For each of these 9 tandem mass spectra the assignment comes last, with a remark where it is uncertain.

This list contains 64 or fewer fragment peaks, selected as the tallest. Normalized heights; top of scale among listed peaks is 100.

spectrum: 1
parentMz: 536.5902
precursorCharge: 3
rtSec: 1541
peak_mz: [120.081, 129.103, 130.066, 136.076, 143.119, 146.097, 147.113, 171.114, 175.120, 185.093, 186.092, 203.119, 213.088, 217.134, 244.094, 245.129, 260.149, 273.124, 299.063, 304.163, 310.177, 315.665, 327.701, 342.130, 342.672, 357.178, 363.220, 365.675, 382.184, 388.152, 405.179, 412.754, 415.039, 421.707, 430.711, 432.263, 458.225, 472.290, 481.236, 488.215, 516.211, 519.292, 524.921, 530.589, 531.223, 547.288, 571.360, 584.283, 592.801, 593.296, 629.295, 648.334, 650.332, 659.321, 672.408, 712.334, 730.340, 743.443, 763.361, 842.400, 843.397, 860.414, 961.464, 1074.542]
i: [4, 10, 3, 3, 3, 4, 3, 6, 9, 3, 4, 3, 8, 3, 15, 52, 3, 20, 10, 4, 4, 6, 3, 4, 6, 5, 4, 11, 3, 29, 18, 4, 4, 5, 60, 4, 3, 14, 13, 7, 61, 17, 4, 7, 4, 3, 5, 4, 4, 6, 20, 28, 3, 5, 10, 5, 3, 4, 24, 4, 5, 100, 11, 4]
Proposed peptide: (+42.01)-TFDQLTPDESKER [very high]
Modified residues: acetylation on the N-terminus; Molecular formula: C68H106N18O27; Calculated monoisotopic mass: 1606.7475 Da; From protein: Reticulocalbin-1 (RCN1, Q15293)
Annotation: 120.081 imm. F; 175.120 y1; 185.093 internal PD-28; 213.088 internal PD; 244.094 internal DQ; 260.149 y4^2; 273.124 b2-18; 304.163 y2; 315.665 y5-18^2; 342.130 internal PDE; 357.178 internal DQL; 382.184 y6^2; 388.152 b3-18; 421.707 y7-18^2; 430.711 y7^2; 432.263 y3; 458.225 internal DQLT; 481.236 y8^2; 516.211 b4-18; 519.292 y4; 530.589 parent-18^3; 592.801 y10-18^2; 593.296 y10-17^2; 629.295 b5-18; 648.334 y5; 659.321 y11^2; 730.340 b6-18; 763.361 y6; 842.400 y7-18; 843.397 y7-17; 860.414 y7; 961.464 y8; 1074.542 y9

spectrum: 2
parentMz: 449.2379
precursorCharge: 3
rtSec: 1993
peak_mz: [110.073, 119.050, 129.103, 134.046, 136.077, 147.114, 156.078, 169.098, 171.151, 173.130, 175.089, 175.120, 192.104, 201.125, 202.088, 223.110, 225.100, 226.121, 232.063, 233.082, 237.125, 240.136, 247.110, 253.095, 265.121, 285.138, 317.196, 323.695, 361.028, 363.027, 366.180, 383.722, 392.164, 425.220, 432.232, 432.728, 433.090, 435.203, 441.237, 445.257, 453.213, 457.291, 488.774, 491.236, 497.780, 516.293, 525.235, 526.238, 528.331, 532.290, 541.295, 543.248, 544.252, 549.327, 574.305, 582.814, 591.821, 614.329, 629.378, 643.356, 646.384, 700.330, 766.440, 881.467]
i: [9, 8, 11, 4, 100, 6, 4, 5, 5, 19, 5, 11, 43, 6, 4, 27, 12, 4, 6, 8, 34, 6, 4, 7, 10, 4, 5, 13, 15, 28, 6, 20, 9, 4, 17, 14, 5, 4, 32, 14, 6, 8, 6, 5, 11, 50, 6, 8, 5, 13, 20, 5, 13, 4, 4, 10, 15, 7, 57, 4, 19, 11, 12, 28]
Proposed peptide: YTSLN(+0.98)HLAQAAR [very high]
Modified residues: deamidation on N5; Molecular formula: C58H92N18O19; Calculated monoisotopic mass: 1344.6786 Da
Annotation: 110.073 imm. H; 136.077 imm. Y; 173.130 internal SL-28; 175.120 y1; 201.125 internal SL; 225.100 internal N(+0.98)H-28; 237.125 a2; 247.110 b2-18; 253.095 internal N(+0.98)H; 265.121 b2; 317.196 y3; 366.180 internal LN(+0.98)H; 383.722 y7^2; 432.728 y8-17^2; 441.237 y8^2; 445.257 y4; 453.213 internal SLN(+0.98)H; 497.780 y9^2; 516.293 y5; 532.290 y10-18^2; 541.295 y10^2; 582.814 y11-18^2; 591.821 y11^2; 629.378 y6; 766.440 y7; 881.467 y8

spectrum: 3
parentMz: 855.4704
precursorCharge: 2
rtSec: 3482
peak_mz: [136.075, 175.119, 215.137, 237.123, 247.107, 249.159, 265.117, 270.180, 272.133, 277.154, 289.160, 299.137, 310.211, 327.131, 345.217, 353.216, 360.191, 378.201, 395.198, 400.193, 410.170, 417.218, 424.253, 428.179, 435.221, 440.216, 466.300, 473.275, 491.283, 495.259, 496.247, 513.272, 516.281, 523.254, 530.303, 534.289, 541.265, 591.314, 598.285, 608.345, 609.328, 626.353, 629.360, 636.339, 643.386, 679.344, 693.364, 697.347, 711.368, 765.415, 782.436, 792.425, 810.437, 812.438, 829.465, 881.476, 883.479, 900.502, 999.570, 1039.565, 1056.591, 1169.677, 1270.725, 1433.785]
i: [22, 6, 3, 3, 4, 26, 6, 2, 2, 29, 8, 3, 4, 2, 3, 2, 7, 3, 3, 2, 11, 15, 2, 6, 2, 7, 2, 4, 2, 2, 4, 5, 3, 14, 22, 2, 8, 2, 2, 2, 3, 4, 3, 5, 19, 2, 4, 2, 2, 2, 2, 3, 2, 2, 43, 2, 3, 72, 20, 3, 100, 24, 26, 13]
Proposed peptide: LYYTLGVAWLLQNR [very high]
Modified residues: none; Molecular formula: C82H124N20O20; Calculated monoisotopic mass: 1708.9301 Da; From protein: Tetratricopeptide repeat protein 23-like (TTC23L, Q6PF05)
Annotation: 136.075 imm. Y; 175.119 y1; 215.137 internal TL; 237.123 internal YT-28; 247.107 internal YT-18; 249.159 a2; 265.117 internal YT; 270.180 internal LGV; 272.133 y2-17; 277.154 b2; 289.160 y2; 299.137 internal YY-28; 327.131 internal YY; 360.191 internal YTL-18; 378.201 internal YTL; 400.193 y3-17; 410.170 internal YYT-18; 417.218 y3; 428.179 internal YYT; 435.221 internal YTLG; 440.216 b3; 513.272 y4-17; 523.254 b4-18; 530.303 y4; 541.265 b4; 636.339 b5-18; 643.386 y5; 693.364 b6-18; 711.368 b6; 792.425 b7-18; 810.437 b7; 812.438 y6-17; 829.465 y6; 881.476 b8; 883.479 y7-17; 900.502 y7; 999.570 y8; 1039.565 y9-17; 1056.591 y9; 1169.677 y10; 1270.725 y11; 1433.785 y12

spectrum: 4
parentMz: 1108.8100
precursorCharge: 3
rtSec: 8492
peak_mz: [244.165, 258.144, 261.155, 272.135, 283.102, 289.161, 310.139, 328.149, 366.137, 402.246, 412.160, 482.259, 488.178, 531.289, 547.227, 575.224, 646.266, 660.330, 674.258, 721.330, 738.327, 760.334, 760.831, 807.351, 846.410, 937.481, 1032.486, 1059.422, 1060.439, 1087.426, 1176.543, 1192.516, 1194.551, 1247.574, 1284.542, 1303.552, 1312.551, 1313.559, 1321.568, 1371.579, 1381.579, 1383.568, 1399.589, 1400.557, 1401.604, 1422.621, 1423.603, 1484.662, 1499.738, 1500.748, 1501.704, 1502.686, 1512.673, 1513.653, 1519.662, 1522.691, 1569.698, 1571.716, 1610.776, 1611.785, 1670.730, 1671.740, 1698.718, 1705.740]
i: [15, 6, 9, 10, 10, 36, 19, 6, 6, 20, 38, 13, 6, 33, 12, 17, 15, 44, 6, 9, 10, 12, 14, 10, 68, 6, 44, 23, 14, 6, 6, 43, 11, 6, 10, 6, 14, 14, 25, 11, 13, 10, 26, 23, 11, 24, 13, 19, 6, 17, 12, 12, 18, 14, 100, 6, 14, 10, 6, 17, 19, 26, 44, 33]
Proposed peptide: (+42.01)-QWNYAC(+57.02)MPTPQSLGEPTEC(+57.02)WWEEINR [high]
Modified residues: acetylation on the N-terminus, carbamidomethylation on C6 and carbamidomethylation on C19; Molecular formula: C146H206N38O46S3; Calculated monoisotopic mass: 3323.4111 Da; From protein: Dermatopontin (DPT, Q07507)
Annotation: 258.144 internal SLG; 272.135 y2-17; 289.161 y2; 310.139 internal EPT-18; 328.149 internal EPT; 402.246 y3; 488.178 internal PTEC(+57.02); 531.289 y4; 660.330 y5; 674.258 internal PTEC(+57.02)W; 760.334 y11^2; 760.831 y11^2 isotope; 846.410 y6; 1032.486 y7; 1192.516 y8; 1303.552 y9-18; 1321.568 y9; 1422.621 y10; 1519.662 y11; 1705.740 y13

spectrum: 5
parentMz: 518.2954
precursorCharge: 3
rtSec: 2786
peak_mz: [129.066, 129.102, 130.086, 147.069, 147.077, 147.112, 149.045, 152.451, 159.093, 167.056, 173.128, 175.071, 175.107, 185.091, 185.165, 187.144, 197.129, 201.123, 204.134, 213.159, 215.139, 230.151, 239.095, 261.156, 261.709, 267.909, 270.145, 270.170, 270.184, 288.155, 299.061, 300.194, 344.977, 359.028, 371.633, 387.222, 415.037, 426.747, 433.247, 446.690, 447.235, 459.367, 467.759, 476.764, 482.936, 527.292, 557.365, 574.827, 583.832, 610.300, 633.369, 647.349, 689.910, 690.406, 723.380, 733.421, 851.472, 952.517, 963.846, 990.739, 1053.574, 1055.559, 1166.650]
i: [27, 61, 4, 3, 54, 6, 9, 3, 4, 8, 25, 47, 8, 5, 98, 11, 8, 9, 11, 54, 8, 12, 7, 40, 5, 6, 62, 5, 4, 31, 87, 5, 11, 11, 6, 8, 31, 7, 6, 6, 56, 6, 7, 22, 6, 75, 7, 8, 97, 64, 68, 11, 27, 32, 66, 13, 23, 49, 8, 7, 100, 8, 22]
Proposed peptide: SSLVITTKLYWGGK [very high]
Modified residues: none; Molecular formula: C73H117N17O20; Calculated monoisotopic mass: 1551.8661 Da; From protein: Voltage-gated potassium channel subunit beta-1 (KCNAB1, Q14722)
Annotation: 129.102 y1-18; 130.086 y1-17; 147.077 a2; 147.112 y1; 159.093 imm. W; 173.128 internal SL-28; 175.071 b2; 185.165 internal LV-28; 187.144 internal IT-28; 197.129 internal IT-18; 201.123 internal SL; 204.134 y2; 213.159 internal LV; 215.139 internal IT; 230.151 internal TK; 261.156 y3; 270.145 b3-18; 288.155 b3; 300.194 internal SLV; 387.222 b4; 447.235 y4; 467.759 y8-18^2; 476.764 y8^2; 527.292 y9^2; 574.827 y10-18^2; 583.832 y10^2; 610.300 y5; 633.369 y11^2; 689.910 y12^2; 690.406 y12^2 isotope; 723.380 y6; 733.421 y13^2; 851.472 y7; 952.517 y8; 1053.574 y9; 1166.650 y10

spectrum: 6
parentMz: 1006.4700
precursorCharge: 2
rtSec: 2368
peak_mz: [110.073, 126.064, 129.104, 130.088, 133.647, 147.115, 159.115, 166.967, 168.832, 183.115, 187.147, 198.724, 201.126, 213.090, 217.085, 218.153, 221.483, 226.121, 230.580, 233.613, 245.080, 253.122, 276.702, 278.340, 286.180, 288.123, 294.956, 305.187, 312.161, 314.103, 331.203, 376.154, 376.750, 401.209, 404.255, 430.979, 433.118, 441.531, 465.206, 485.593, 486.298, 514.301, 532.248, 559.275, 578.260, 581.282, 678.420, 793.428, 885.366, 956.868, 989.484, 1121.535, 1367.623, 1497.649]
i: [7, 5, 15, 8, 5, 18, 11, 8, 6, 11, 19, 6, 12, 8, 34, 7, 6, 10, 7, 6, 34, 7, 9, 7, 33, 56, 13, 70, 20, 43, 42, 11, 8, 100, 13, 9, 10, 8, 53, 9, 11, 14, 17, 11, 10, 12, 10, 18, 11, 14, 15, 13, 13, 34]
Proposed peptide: ISEAIMN(+0.98)MQENSMQVSAK [moderate]
Annotation: 129.104 y1-18; 130.088 y1-17; 147.115 y1; 183.115 b2-18; 201.126 b2; 218.153 y2; 288.123 internal SEA; 305.187 y3; 312.161 b3-18; 401.209 b4; 404.255 y4; 514.301 y5-18; 1121.535 y10; 1367.623 y12

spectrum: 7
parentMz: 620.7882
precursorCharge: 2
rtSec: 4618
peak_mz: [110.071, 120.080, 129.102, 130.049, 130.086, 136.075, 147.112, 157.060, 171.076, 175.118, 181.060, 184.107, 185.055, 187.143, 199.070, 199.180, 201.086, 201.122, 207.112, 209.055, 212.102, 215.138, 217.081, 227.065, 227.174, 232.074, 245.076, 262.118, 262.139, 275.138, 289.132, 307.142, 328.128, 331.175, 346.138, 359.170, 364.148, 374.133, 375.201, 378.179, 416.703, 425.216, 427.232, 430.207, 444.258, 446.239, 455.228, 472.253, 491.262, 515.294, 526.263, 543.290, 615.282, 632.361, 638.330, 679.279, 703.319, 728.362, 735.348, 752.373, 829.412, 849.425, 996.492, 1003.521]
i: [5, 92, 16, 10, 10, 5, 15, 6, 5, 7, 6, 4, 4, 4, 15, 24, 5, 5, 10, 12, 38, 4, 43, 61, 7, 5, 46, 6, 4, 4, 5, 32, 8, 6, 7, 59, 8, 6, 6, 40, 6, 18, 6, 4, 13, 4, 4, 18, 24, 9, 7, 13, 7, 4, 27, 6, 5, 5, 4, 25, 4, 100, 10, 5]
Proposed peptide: (+42.01)-DSFPNFLAC(+57.02)K [very high]
Modified residues: acetylation on the N-terminus and carbamidomethylation on C9; Molecular formula: C56H81N13O17S; Calculated monoisotopic mass: 1239.5594 Da; From protein: NADH dehydrogenase [ubiquinone] 1 beta subcomplex subunit 7 (NDUFB7, P17568)
Annotation: 120.080 imm. F; 129.102 y1-18; 130.049 a1; 130.086 y1-17; 147.112 y1; 184.107 internal PN-28; 212.102 internal PN; 217.081 a2; 227.065 b2-18; 232.074 internal AC(+57.02); 245.076 b2; 262.118 internal NF; 289.132 y2-18; 307.142 y2; 359.170 internal FPN; 364.148 a3; 374.133 b3-18; 375.201 internal NFL; 378.179 y3; 416.703 y7-17^2; 425.216 y7^2; 446.239 internal NFLA; 472.253 internal PNFL; 491.262 y4; 543.290 internal PNFLA; 638.330 y5; 703.319 internal PNFLAC(+57.02); 735.348 y6-17; 752.373 y6; 849.425 y7; 996.492 y8

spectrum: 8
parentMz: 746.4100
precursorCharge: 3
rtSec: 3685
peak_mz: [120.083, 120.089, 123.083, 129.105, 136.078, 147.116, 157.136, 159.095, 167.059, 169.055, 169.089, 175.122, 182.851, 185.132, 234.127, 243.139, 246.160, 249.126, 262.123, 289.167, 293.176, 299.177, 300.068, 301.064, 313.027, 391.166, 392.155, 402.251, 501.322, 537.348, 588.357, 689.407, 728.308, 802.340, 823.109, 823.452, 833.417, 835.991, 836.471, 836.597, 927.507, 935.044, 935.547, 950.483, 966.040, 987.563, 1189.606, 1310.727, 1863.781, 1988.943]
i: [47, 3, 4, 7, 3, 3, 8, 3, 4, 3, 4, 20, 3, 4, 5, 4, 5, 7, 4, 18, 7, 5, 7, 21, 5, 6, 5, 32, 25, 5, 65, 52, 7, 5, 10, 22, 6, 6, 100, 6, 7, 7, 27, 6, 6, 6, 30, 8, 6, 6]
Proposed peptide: (-17.03)-QLKALNFEFDLVFTSVLNR [very high]
Modified residues: cyclisation to pyroglutamate on the N-terminus; Molecular formula: C105H161N25O29; Calculated monoisotopic mass: 2236.1892 Da; From protein: Bisphosphoglycerate mutase (BPGM, P07738)
Annotation: 120.083 imm. F; 157.136 internal AL-28; 175.122 y1; 185.132 internal AL; 234.127 internal NF-28; 249.126 internal FT; 262.123 internal NF; 289.167 y2; 299.177 internal ALN; 391.166 internal NFE; 402.251 y3; 501.322 y4; 537.348 b5; 588.357 y5; 689.407 y6; 836.471 y7; 927.507 b8; 935.547 y8; 966.040 b17-18^2; 1189.606 b10; 1310.727 y11

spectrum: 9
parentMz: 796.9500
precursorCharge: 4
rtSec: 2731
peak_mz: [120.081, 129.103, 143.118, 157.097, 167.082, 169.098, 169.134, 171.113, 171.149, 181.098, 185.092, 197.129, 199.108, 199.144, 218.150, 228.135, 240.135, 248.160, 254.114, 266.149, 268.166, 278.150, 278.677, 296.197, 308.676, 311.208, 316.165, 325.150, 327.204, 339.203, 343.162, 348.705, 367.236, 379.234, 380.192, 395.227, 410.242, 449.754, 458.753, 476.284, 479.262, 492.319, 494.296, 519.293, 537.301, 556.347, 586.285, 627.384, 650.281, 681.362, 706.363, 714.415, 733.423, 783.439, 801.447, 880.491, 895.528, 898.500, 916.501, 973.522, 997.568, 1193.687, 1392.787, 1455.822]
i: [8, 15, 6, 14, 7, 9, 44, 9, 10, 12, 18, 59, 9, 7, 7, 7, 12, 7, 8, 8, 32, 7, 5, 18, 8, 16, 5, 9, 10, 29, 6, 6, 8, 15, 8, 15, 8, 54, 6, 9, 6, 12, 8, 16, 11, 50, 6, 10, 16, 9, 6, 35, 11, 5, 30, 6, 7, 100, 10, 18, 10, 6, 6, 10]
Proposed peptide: VVQSFSTSKPPAILPVAAPTPVVPSSAPAAVAK [high]
Modified residues: none; Molecular formula: C147H242N36O42; Calculated monoisotopic mass: 3183.7907 Da; From protein: YEATS domain-containing protein 2 (YEATS2, Q9ULM3)
Annotation: 120.081 imm. F; 129.103 y1-18; 171.149 a2; 199.144 b2; 218.150 y2; 240.135 internal AAP; 266.149 internal PPA; 268.166 internal PVA; 278.677 y6^2; 296.197 internal PVV; 327.204 b3; 339.203 internal PVAA; 343.162 internal PSSA; 348.705 y8-18^2; 379.234 internal PPAI; 395.227 internal PTPV; 410.242 internal SKPP; 449.754 y10^2; 492.319 internal PPAIL; 494.296 internal PTPVV; 537.301 internal PVAAPT; 556.347 y6; 627.384 y7; 714.415 y8; 783.439 y9-18; 801.447 y9; 880.491 y10-18; 898.500 y10; 997.568 y11; 1193.687 y13; 1455.822 b14

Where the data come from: Derived from Homo sapiens. Enzyme used for proteolysis: trypsin. Frag. method: HCD.